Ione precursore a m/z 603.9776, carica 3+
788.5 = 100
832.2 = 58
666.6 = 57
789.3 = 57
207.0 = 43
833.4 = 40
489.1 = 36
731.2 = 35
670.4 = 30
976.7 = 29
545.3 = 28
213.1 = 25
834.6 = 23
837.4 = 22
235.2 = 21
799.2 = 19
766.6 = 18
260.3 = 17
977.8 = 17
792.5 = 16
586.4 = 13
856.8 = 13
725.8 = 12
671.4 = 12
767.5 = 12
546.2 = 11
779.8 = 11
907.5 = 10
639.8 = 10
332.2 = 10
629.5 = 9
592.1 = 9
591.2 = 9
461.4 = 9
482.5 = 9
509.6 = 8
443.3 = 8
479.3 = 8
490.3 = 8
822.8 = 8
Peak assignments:
  545.3 y10++
  666.6 y12++ +EI
  731.2 y13++ +E
  788.5 y14++ +N[+0.9840]
  832.2 y15++ +S
  235.2 b2 +FS
  479.3 b4 +N[+0.9840]E
  792.5 b7 +EIA
  822.8 y15-H2O++
  591.2 b5-NH3
  489.1 b9-H2O++
  207.0 a2
Peptide: FSN[+0.9840]EEIAMATVTALRR
Estimated probability: 0.90
Mods: deamidation on N3
Molecular formula: C77H128N22O26S
Precursor mass error: +1.0 ppm
Explained intensity: 47%
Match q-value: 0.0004
Observed mass: 1808.911 Da

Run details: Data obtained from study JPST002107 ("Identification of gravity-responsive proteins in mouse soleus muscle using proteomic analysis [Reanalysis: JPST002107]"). The sample material stems from Mus musculus. Sample details: strain: C57BL/6J; material: soleus muscle; treatment: spaceflight. Peptides were generated by digestion with trypsin. Measurements were performed with LTQ Orbitrap Elite as the instrument. Expect fragment mass errors of up to 0.5 m/z.